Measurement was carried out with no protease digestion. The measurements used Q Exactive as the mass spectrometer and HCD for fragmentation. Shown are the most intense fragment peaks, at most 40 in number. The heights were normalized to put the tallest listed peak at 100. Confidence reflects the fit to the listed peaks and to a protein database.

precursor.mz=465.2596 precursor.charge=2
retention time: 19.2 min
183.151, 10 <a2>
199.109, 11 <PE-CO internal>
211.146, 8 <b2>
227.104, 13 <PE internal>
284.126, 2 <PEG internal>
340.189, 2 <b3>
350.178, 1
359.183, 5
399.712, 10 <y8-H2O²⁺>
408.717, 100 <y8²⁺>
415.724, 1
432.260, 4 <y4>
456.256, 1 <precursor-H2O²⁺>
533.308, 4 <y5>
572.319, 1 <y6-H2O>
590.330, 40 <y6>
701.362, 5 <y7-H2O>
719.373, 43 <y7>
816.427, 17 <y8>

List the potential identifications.
1. LPEGTGRTV, 99%

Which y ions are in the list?
y4, y5, y6, y7 and y8.